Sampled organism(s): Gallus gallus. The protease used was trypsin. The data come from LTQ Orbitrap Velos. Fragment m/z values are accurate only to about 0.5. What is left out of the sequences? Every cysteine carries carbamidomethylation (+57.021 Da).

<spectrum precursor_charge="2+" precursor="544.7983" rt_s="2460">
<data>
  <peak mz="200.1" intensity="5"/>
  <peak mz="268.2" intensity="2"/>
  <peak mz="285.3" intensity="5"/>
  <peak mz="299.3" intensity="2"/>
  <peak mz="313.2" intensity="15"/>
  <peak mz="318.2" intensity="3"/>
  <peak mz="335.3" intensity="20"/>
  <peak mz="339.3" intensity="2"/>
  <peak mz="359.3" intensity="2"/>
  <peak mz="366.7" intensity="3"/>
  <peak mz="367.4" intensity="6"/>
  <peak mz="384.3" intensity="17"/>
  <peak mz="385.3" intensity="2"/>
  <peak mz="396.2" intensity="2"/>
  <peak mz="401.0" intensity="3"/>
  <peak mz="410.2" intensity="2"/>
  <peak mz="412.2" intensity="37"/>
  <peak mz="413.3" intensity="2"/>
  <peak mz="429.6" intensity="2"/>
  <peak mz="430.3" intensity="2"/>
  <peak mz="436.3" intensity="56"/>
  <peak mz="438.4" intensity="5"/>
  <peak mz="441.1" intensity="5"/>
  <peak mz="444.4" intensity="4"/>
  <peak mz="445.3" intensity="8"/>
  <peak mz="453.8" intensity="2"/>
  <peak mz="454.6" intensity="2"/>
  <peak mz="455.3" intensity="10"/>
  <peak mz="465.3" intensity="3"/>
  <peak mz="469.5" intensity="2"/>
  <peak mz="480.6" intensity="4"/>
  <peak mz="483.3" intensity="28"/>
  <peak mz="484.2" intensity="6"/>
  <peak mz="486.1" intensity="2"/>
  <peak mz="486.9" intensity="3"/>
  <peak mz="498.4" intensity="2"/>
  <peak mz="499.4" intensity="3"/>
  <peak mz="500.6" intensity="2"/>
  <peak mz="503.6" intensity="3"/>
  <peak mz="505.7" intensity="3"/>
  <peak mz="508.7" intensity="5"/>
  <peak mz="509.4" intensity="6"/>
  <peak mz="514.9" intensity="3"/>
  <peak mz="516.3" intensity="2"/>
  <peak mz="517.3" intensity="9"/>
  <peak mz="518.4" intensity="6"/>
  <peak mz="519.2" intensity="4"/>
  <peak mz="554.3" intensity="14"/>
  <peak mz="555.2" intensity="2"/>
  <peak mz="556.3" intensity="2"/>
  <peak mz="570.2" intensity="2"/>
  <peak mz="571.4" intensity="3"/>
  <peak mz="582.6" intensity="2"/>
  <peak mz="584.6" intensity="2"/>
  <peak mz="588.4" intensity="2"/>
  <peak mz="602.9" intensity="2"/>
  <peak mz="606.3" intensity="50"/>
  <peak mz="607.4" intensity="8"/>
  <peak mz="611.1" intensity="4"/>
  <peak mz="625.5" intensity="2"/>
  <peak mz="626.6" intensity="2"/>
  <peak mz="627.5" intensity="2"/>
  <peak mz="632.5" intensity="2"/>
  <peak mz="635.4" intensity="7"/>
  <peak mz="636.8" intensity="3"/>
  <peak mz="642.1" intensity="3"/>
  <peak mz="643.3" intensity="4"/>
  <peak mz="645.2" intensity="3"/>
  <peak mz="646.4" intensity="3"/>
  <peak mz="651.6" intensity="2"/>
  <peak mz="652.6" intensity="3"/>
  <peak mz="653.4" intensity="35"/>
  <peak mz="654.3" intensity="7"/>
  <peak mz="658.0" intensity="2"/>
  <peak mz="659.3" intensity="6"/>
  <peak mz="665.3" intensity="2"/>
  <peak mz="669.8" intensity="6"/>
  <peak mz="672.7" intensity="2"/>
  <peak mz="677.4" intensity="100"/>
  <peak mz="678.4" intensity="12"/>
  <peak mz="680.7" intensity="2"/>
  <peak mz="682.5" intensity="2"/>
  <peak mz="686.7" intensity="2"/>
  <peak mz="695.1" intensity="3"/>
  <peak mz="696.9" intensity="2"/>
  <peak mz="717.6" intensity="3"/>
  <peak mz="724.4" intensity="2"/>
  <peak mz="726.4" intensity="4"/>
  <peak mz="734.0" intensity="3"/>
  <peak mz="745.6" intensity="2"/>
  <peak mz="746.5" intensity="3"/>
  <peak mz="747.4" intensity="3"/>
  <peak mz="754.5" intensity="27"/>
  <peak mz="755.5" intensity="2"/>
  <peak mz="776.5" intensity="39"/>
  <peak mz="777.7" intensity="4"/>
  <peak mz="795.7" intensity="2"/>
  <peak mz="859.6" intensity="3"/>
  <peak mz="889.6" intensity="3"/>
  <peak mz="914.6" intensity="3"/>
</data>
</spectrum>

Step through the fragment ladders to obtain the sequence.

The 2+ precursor at m/z 544.7983 corresponds to a neutral mass of 1087.582 Da.

y series, C-terminal end first, starting from the mass of water plus a proton (19.018):
y2 335.3: +316.3 = a gap that could be C(+57.02) + R
y3 436.3: +101.0 = T
y5 606.3: +170.0 = a gap that could be A + V, or G + L/I
y6 677.4: +71.1 = A
y7 776.5: +99.1 = V
y8 889.6: +113.1 = L/I
Step from the final y ion to the whole peptide (MH+): 199.0 = a gap that could be A + K/Q

Reading the b ions from the N-terminus, with a proton (1.007) as the start:
b? 200.1: +199.1 = a gap that could be A + K/Q
b? 313.2: +113.1 = L/I
b? 412.2: +99.0 = V
b? 483.3: +71.1 = A
b? 554.3: +71.0 = A
b? 653.4: +99.1 = V
b? 754.5: +101.1 = T
b? 914.6: +160.1 = C(+57.02)
From the last b ion to the whole peptide (MH+ - H2O): 156.0 = R

These steps get as far as [199.1 Da]LVAAVTCR, leaving the gaps open. L stands for leucine or isoleucine, which have the same mass.

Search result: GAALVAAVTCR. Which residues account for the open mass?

GAA accounts for the 199.1 gap (calc. 199.096).
Peptide mass: 1087.581 Da (calculated).

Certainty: near certain, 99%
Annotation: 677.4 is y6, 436.3 is y3, 606.3 is y5, 776.5 is y7, 412.2 is b5, 653.4 is b8, 483.3 is b6, 754.5 is b9, 335.3 is y2, 384.3 is a5, 313.2 is b4, 554.3 is b7, 678.4 is y6 iso1, 455.3 is a6, 517.3 is y4-H2O, 607.4 is y5 iso1, 654.3 is b8 iso1, 484.2 is b6 iso1, 200.1 is b3, 285.3 is a4, 777.7 is y7 iso1, 889.6 is y8, 914.6 is b10, 465.3 is b6-H2O, 755.5 is b9 iso1, 555.2 is b7 iso1, 413.3 is b5 iso1